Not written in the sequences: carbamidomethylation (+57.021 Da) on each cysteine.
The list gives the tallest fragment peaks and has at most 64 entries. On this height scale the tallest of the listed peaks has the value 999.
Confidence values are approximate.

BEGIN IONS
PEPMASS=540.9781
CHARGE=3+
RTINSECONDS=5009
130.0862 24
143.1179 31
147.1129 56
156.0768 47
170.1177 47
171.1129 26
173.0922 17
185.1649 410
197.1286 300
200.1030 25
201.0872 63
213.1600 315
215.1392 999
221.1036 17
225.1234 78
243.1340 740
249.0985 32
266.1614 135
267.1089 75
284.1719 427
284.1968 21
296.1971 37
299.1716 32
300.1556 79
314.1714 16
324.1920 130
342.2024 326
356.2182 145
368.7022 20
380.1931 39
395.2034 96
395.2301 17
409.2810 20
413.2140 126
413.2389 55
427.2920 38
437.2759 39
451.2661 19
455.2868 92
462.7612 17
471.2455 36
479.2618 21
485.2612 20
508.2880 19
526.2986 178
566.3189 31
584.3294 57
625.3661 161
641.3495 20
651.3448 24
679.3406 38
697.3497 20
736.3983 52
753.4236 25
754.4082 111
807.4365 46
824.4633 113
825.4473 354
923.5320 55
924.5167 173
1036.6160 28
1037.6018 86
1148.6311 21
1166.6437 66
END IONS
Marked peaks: 130.09 = y1-NH3, 143.12 = internal-VA-CO, 147.11 = y1, 171.11 = internal-VA, 173.09 = internal-AQ[Deamidated]-CO, 185.16 = internal-IV-CO, 201.09 = internal-AQ[Deamidated], 213.16 = internal-IV, 215.14 = a2, 225.12 = b2-H2O, 243.13 = b2, 249.10 = internal-EH-H2O, 266.16 = y2-H2O, 267.11 = internal-EH, 284.17 = y2, 284.20 = internal-LVA, 300.16 = internal-VAQ[Deamidated], 324.19 = b3-H2O, 342.20 = b3, 356.22 = internal-LEL, 368.70 = y6-H2O++, 380.19 = internal-LEH, 395.20 = y3-H2O, 413.21 = y3, 413.24 = internal-ELVA, 427.29 = a4, 437.28 = b4-H2O, 455.29 = b4, 462.76 = y8++, 471.25 = internal-Q[Deamidated]VLE, 479.26 = internal-VLEH, 508.29 = y4-H2O, 526.30 = y4, 566.32 = b5-H2O, 584.33 = b5, 625.37 = y5, 736.40 = y6-H2O, 754.41 = y6, 807.44 = y7-H2O, 825.45 = y7, 924.52 = y8, 1037.60 = y9, 1148.63 = y10-H2O, 1166.64 = y10
Match: EIVLELVAQ[Deamidated]VLEHK (very strong)
Chemical formula: C74H125N17O23
Calculated monoisotopic mass: 1619.9134 Da
Mass error: -0.6 ppm
Share of listed intensity explained: 87%
Bond coverage: 12 of 13
Neutral mass: 1619.912 Da
Residues whose order the peaks leave open: E1-I2

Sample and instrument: The material is from Homo sapiens. The sample: clinical group: histologically normal; time: fetal; material: heart; extract: SDS-PAGE gel protein fractionation; method: gel fractionation, LTQ Orbitrap Velos; fraction: 16. Digestion protease: trypsin. Tandem mass spectra were obtained by HCD.